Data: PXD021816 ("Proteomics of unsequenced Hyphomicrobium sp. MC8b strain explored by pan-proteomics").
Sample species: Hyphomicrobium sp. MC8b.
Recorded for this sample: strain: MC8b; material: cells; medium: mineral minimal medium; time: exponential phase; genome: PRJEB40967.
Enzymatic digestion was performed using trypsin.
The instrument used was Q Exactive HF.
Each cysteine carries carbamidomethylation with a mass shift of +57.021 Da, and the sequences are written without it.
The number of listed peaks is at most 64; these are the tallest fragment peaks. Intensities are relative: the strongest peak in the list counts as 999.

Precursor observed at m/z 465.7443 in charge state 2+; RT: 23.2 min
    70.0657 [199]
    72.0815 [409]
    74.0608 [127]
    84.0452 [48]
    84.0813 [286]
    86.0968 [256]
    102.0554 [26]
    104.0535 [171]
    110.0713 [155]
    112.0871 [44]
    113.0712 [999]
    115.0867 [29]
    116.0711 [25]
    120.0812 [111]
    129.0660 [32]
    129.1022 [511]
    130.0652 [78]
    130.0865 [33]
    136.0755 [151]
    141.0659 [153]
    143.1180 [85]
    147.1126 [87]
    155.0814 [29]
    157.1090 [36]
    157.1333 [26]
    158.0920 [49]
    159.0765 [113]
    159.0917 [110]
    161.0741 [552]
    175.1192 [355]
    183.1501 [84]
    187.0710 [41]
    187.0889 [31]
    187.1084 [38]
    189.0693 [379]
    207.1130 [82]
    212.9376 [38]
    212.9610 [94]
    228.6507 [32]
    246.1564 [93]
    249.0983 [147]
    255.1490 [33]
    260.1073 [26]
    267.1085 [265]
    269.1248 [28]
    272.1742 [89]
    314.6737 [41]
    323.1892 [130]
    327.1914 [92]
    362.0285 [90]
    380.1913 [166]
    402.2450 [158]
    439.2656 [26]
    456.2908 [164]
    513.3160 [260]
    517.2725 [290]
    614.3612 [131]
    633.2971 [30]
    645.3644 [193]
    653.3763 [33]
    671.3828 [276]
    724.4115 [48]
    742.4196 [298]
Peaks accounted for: 175.1192 = y1+ +R, 246.1564 = y2+ +A, 456.2908 = y4+ +PI, 513.3160 = y5+ +G, 614.3612 = y6+ +T, 671.3828 = y7+ +G, 742.4196 = y8+ +A, 189.0693 = b2+ +GM, 260.1073 = b3+ +A, 157.1090 = y1-H2O+, 158.0920 = y1-NH3+, 439.2656 = y4-NH3+, 653.3763 = y7-H2O+, 327.1914 = y7-H2O++, 724.4115 = y8-H2O+, 161.0741 = a2+, 70.0657 = imm. P, 74.0608 = imm. T, 86.0968 = imm. L/I, 104.0535 = imm. M, 112.0871 = imm. R-NH3
Top candidate: GMAGTGPIAR, 99%
Molecular formula: C38H67N13O12S; Calculated monoisotopic mass: 929.4753 Da; Error: -1.3 ppm; Cleavages seen: 7 of 9; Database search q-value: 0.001; Order not shown by the fragments: G1-M2, P7-I8